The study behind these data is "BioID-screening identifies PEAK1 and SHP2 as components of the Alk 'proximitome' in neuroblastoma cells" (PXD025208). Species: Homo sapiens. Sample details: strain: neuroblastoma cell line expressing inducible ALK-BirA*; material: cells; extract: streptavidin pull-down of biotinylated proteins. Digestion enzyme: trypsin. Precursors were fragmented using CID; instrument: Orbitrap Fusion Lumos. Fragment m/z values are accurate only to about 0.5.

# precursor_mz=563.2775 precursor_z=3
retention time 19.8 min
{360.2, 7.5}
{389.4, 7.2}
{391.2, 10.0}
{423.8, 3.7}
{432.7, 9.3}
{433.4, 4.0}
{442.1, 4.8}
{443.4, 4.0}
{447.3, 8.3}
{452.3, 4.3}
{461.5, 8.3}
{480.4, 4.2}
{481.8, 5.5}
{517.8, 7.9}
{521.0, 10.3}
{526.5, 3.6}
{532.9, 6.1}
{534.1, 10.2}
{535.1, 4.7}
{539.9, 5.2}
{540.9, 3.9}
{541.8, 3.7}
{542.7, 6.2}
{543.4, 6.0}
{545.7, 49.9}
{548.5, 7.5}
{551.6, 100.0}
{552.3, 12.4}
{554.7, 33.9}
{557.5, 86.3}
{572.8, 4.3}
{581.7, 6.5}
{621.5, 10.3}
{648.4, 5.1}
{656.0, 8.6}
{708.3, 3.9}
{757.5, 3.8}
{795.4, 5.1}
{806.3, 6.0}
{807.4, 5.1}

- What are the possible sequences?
  [TMTpro]-TSAGSSSGTNSSGQR
Estimated confidence: very high, 99%
Runners-up: none in contention

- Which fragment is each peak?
  360.2 y3; 432.7 b7-18(2+); 447.3 y4; 461.5 b8-18(2+); 521.0 b9(2+); 534.1 y5 or y11(2+); 557.5 prec-18(3+); 621.5 b4 or b11(2+); 648.4 y6; 656.0 b12-18(2+); 708.3 b5; 795.4 b6; 806.3 y8